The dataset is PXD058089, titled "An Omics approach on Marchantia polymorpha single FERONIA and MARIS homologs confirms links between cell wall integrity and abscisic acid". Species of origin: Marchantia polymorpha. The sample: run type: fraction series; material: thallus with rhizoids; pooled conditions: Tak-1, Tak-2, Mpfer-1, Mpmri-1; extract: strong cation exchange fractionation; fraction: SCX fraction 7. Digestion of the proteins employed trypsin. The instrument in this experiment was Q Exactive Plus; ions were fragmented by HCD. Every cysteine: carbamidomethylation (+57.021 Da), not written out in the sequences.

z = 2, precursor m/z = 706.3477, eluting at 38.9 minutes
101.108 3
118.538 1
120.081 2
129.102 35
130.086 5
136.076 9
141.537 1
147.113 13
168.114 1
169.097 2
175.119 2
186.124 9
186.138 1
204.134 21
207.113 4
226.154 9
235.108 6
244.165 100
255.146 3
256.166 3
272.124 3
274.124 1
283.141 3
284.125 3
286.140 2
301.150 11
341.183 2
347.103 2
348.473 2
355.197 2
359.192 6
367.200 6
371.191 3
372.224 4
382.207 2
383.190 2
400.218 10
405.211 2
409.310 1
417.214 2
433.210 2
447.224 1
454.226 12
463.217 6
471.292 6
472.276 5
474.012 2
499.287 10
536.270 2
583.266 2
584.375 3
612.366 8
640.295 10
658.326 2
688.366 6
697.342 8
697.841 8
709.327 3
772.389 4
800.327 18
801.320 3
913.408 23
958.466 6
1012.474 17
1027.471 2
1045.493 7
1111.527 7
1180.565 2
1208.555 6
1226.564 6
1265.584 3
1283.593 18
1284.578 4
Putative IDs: {"KGDVVLCGESYGK": "almost certain, 99%"}
Formula: C60H98N16O21S
Intensity explained: 64%
Backbone bonds with an ion: 12 of 12
Taxon: Marchantia polymorpha
Residues the ladder does not order: none
Annotation: a1 (101.108), y1-H2O (129.102), y1-NH3 (130.086), immonium Y (136.076), y1 (147.113), b2-H2O (168.114), b2-NH3 (169.097), b2 (186.124), y2 (204.134), int GDV (272.124), int LC (274.124), b3-H2O (283.141), b3-NH3 (284.125), b3 (301.150), int CGE (347.103), y3 (367.200), int GDVV (371.191), a4 (372.224), b4-H2O (382.207), b4-NH3 (383.190), b4 (400.218), y4 (454.226), a5 (471.292), b5 (499.287), y5 (583.266), a6 (584.375), b6 (612.366), y6 (640.295), precursor-H2O++ (697.342), precursor-NH3++ (697.841), b7 (772.389), y7 (800.327), y8 (913.408), b9 (958.466), y9 (1012.474), b10-H2O (1027.471), b10 (1045.493), y10 (1111.527), a11 (1180.565), b11 (1208.555), y11 (1226.564), b12 (1265.584), y12 (1283.593)